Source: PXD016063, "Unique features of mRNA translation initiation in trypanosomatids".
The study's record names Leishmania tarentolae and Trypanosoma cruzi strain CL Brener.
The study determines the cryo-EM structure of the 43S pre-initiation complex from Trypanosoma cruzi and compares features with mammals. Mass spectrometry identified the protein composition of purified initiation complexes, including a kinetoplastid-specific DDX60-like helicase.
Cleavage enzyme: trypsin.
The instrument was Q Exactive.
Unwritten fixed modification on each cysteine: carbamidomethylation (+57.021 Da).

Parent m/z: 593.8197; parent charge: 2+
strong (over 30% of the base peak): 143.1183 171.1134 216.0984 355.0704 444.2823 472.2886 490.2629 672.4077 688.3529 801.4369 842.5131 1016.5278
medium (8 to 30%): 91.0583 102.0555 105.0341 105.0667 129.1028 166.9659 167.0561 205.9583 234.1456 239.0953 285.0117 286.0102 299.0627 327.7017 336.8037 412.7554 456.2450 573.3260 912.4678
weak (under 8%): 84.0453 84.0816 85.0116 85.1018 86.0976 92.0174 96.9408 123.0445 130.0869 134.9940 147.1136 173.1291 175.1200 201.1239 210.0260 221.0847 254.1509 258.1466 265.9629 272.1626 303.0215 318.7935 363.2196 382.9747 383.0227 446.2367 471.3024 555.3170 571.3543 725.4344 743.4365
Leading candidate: AVSQIDEPLSK
Probability: 0.99
Theoretical neutral mass: 1185.6241 Da; Precursor error: +0.6 ppm; Explained intensity: 44%; Bonds covered: 8 of 10; Observed mass: 1185.625 Da
Peak annotations: imm. E-H2O at 84.05, imm. K-NH3 at 84.08, imm. L/I at 86.10, imm. E at 102.06, y1-H2O at 129.10, y1-NH3 at 130.09, a2 at 143.12, y1 at 147.11, b2 at 171.11, y2 at 234.15, b3 at 258.15, y4 at 444.28, y8-H2O 2+ at 456.25, y5-H2O at 555.32, y5 at 573.33, y6 at 688.35, y7 at 801.44, y8-NH3 at 912.47, y9 at 1016.53